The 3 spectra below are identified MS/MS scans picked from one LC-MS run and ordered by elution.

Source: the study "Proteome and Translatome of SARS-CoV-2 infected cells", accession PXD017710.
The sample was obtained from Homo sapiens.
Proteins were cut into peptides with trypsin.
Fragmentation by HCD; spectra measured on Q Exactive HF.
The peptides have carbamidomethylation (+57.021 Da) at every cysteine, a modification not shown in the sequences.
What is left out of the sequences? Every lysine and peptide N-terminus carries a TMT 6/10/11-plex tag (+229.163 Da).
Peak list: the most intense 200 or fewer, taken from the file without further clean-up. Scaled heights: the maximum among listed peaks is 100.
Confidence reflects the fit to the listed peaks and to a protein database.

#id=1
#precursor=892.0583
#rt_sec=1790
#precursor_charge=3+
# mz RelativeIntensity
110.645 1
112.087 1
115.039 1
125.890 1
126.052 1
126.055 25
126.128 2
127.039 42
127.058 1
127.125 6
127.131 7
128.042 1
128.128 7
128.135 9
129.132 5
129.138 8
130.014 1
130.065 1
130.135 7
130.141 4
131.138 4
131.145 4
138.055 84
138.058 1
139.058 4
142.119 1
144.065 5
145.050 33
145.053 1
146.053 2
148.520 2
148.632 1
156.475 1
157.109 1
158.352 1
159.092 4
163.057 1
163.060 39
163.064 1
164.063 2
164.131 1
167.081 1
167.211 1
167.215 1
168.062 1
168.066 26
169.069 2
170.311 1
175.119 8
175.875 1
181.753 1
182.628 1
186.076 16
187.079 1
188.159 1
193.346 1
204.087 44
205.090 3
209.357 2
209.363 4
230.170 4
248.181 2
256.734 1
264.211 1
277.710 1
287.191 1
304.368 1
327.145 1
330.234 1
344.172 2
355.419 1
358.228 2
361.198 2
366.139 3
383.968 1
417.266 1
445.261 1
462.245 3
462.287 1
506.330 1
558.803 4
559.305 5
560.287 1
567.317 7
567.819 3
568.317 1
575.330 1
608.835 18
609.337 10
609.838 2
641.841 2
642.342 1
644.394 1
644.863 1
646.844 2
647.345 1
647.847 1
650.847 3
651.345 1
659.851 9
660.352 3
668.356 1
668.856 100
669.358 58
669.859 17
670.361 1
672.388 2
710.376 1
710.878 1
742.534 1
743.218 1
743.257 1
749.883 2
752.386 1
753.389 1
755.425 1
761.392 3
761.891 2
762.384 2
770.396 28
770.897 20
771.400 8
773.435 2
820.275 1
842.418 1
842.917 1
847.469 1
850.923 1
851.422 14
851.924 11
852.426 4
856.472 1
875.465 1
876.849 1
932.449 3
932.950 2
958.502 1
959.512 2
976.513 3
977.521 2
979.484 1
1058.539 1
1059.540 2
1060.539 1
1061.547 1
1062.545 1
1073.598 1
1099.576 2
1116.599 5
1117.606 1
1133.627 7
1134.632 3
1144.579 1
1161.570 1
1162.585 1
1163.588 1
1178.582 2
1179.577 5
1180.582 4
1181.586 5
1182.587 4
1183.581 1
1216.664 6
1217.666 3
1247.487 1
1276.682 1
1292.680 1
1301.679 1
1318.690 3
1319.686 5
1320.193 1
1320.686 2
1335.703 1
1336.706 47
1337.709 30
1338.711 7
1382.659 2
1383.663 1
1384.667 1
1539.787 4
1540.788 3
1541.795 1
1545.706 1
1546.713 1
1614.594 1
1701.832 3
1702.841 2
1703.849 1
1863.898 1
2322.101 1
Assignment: GASN[Glycan:HexNAc2Hex7]LTWR
How sure: highly likely
Monoisotopic mass: 2673.1477 Da
Error: +2.0 ppm
Bond coverage: 7 of 7
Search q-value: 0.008
From protein: N-acetylglucosamine-6-sulfatase (GNS, P15586)
Location: 402-409
Neutral mass: 2673.153 Da
Marked peaks: 112.087 Imm-R-17 | 126.128 tag reporter | 127.125 tag reporter | 127.131 tag reporter | 128.128 tag reporter | 128.135 tag reporter | 129.132 tag reporter | 129.138 tag reporter | 130.135 tag reporter | 130.141 tag reporter | 131.138 tag reporter | 131.145 tag reporter | 138.055 oxonium HexNAc fragment | 139.058 oxonium HexNAc fragment 13C | 144.065 oxonium HexNAc fragment | 157.109 y1-18 | 159.092 Imm-W | 168.066 oxonium HexNAc-2H2O | 169.069 oxonium HexNAc-2H2O 13C | 175.119 y1 | 186.076 oxonium HexNAc-H2O | 187.079 oxonium HexNAc-H2O 13C | 204.087 oxonium HexNAc | 205.090 oxonium HexNAc 13C | 230.170 whole tag | 287.191 b1 | 330.234 a2 | 344.172 y2-17 | 358.228 b2 | 361.198 y2 | 366.139 oxonium HexHexNAc | 445.261 b3 | 462.245 y3 | 559.305 b4 | 567.317 Y0(2+) | 567.819 Y0(2+) 13C | 568.317 Y0(2+) 13C2 | 644.394 a5 | 668.856 Y1(2+) | 669.358 Y1(2+) 13C | 669.859 Y1(2+) 13C2 | 670.361 Y1(2+) 13C3 | 672.388 b5 | 755.425 b6-18 | 770.396 Y2(2+) | 770.897 Y2(2+) 13C | 771.400 Y2(2+) 13C2 | 773.435 b6 | 851.422 Y3(2+) | 851.924 Y3(2+) 13C | 852.426 Y3(2+) 13C2 | 932.449 Y4(2+) | 932.950 Y4(2+) 13C | 959.512 b7 | 1133.627 Y0 | 1134.632 Y0 13C | 1336.706 Y1 | 1337.709 Y1 13C | 1338.711 Y1 13C2 | 1539.787 Y2 | 1540.788 Y2 13C | 1541.795 Y2 13C2 | 1701.832 Y3 | 1702.841 Y3 13C | 1703.849 Y3 13C2 | 1863.898 Y4

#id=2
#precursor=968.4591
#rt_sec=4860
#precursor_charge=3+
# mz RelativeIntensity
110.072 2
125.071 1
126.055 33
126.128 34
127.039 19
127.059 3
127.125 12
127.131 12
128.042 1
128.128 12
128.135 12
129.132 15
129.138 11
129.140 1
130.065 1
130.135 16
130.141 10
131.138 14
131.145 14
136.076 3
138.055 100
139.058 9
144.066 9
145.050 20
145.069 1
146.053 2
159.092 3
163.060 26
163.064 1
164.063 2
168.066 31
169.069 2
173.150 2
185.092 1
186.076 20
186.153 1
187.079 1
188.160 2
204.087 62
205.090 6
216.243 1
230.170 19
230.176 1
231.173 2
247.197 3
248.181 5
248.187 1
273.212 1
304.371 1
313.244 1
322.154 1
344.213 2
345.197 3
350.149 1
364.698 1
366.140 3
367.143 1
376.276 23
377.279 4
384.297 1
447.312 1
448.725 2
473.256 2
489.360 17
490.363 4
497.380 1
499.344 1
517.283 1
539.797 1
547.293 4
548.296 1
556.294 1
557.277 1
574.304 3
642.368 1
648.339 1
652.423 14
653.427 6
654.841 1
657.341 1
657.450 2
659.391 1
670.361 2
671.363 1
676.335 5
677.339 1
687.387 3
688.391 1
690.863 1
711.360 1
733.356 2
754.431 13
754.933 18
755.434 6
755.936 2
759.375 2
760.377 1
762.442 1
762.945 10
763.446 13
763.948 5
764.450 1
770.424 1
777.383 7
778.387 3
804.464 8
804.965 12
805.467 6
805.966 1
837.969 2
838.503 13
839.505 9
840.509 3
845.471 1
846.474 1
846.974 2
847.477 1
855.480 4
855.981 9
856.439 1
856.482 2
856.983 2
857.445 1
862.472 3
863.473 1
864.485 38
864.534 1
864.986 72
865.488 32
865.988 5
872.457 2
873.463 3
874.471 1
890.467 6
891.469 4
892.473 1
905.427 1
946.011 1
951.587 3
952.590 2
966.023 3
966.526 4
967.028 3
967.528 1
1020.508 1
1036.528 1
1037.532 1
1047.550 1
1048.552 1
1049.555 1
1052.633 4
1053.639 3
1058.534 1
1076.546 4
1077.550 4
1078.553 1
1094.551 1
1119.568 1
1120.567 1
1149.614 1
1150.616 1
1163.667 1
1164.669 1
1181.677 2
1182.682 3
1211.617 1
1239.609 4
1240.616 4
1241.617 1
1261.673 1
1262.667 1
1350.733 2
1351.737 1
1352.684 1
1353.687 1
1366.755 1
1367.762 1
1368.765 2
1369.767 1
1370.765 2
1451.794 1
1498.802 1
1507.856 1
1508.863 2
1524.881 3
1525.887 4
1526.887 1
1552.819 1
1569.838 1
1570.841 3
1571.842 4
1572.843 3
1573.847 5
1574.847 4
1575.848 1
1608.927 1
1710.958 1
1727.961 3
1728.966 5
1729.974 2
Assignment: N[Glycan:HexNAc2Hex6]ETIWYLK
How sure: highly likely
Monoisotopic mass: 2902.3511 Da
Error: +1.5 ppm
Bond coverage: 7 of 7
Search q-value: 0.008
From protein: V-type proton ATPase subunit e 1 (ATP6V0E1, O15342)
Location: 70-77
Neutral mass: 2902.355 Da
Marked peaks: 126.128 tag reporter | 127.125 tag reporter | 127.131 tag reporter | 128.128 tag reporter | 128.135 tag reporter | 129.132 tag reporter | 129.138 tag reporter | 129.140 tag reporter | 130.135 tag reporter | 130.141 tag reporter | 131.138 tag reporter | 131.145 tag reporter | 136.076 Imm-Y | 138.055 oxonium HexNAc fragment | 139.058 oxonium HexNAc fragment 13C | 144.066 oxonium HexNAc fragment | 145.069 oxonium HexNAc fragment 13C | 159.092 Imm-W | 168.066 oxonium HexNAc-2H2O | 169.069 oxonium HexNAc-2H2O 13C | 186.076 oxonium HexNAc-H2O | 187.079 oxonium HexNAc-H2O 13C | 204.087 oxonium HexNAc | 205.090 oxonium HexNAc 13C | 230.170 whole tag | 231.173 whole tag 13C | 322.154 internal WY-28 | 344.213 b1 | 350.149 internal WY | 366.140 oxonium HexHexNAc | 367.143 oxonium HexHexNAc 13C | 376.276 y1 | 377.279 y1 13C | 473.256 b2 | 489.360 y2 | 490.363 y2 13C | 556.294 b3-18 | 557.277 b3-17 | 574.304 b3 | 652.423 y3 | 653.427 y3 13C | 659.391 a4 | 670.361 b4-17 | 671.363 b4-17 13C | 687.387 b4 | 688.391 b4 13C | 762.945 Y0(2+) | 763.446 Y0(2+) 13C | 763.948 Y0(2+) 13C2 | 764.450 Y0(2+) 13C3 | 838.503 y4 | 839.505 y4 13C | 840.509 y4 13C2 | 845.471 a5 | 864.485 Y1(2+) | 864.986 Y1(2+) 13C | 865.488 Y1(2+) 13C2 | 865.988 Y1(2+) 13C3 | 873.463 b5 | 874.471 b5 13C | 951.587 y5 | 952.590 y5 13C | 966.023 Y2(2+) | 966.526 Y2(2+) 13C | 967.028 Y2(2+) 13C2 | 967.528 Y2(2+) 13C3 | 1036.528 b6 | 1037.532 b6 13C | 1052.633 y6 | 1053.639 y6 13C | 1149.614 b7 | 1150.616 b7 13C | 1181.677 y7 | 1182.682 y7 13C | 1524.881 Y0 | 1525.887 Y0 13C | 1526.887 Y0 13C2 | 1727.961 Y1 | 1728.966 Y1 13C | 1729.974 Y1 13C2

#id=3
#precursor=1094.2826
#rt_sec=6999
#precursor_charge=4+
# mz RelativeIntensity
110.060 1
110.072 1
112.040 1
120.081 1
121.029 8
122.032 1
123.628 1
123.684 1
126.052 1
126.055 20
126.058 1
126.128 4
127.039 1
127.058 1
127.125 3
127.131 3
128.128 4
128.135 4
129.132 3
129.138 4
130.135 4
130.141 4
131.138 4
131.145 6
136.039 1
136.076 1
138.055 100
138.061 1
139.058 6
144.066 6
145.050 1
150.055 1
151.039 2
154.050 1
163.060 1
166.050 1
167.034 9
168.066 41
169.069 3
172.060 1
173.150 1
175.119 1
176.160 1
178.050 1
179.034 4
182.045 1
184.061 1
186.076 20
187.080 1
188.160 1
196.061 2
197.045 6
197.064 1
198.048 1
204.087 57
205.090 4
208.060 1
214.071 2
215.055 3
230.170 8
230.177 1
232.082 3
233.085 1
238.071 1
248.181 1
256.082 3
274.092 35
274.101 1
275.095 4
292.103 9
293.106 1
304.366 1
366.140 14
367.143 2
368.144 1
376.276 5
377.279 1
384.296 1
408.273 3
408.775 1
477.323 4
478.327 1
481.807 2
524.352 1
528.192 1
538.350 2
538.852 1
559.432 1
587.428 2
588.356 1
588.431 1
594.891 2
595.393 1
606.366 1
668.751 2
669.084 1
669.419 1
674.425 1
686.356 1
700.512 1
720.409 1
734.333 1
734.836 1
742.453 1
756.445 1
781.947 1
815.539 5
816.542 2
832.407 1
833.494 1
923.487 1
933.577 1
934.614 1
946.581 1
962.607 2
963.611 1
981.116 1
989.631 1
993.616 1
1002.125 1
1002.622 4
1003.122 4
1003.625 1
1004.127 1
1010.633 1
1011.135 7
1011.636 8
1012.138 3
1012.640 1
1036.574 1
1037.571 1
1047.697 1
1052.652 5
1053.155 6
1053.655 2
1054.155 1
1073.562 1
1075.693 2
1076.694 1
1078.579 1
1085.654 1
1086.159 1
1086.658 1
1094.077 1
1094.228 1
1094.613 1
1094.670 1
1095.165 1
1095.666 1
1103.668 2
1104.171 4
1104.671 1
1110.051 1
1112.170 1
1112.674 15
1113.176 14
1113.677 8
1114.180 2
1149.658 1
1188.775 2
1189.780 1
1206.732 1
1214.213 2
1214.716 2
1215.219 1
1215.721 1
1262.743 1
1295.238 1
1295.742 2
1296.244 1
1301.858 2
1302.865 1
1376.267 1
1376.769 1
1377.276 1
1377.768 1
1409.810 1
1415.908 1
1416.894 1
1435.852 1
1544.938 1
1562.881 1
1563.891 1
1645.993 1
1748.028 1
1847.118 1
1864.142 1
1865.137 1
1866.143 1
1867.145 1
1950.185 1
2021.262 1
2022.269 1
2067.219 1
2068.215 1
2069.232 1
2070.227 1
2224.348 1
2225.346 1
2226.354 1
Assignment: KLDFIILNETK carrying about 2353 Da of N-glycan of unsettled composition
How sure: highly likely
Neutral mass: 4373.101 Da
Marked peaks: 126.128 tag reporter | 127.125 tag reporter | 127.131 tag reporter | 128.128 tag reporter | 128.135 tag reporter | 129.132 tag reporter | 129.138 tag reporter | 130.135 tag reporter | 130.141 tag reporter | 131.138 tag reporter | 131.145 tag reporter | 138.055 oxonium HexNAc fragment | 139.058 oxonium HexNAc fragment 13C | 144.066 oxonium HexNAc fragment | 168.066 oxonium HexNAc-2H2O | 169.069 oxonium HexNAc-2H2O 13C | 186.076 oxonium HexNAc-H2O | 187.080 oxonium HexNAc-H2O 13C | 204.087 oxonium HexNAc | 205.090 oxonium HexNAc 13C | 230.170 whole tag | 366.140 oxonium HexHexNAc | 367.143 oxonium HexHexNAc 13C | 368.144 oxonium HexHexNAc 13C2 | 376.276 y1 | 377.279 y1 13C | 408.273 b3(2+) | 408.775 b3(2+) 13C | 477.323 y2 | 478.327 y2 13C | 481.807 b4(2+) | 538.350 b5(2+) | 538.852 b5(2+) 13C | 587.428 b1 | 588.356 y3-18 | 588.431 b1 13C | 594.891 b6(2+) | 595.393 b6(2+) 13C | 606.366 y3 | 815.539 b3 | 816.542 b3 13C | 934.614 a4 | 962.607 b4 | 963.611 b4 13C | 1011.135 Y0(2+) | 1011.636 Y0(2+) 13C | 1012.138 Y0(2+) 13C2 | 1012.640 Y0(2+) 13C3 | 1047.697 a5 | 1075.693 b5 | 1076.694 b5 13C | 1112.674 Y1(2+) | 1113.176 Y1(2+) 13C | 1113.677 Y1(2+) 13C2 | 1114.180 Y1(2+) 13C3 | 1188.775 b6 | 1189.780 b6 13C | 1214.213 Y2(2+) | 1214.716 Y2(2+) 13C | 1215.219 Y2(2+) 13C2 | 1215.721 Y2(2+) 13C3 | 1301.858 b7 | 1302.865 b7 13C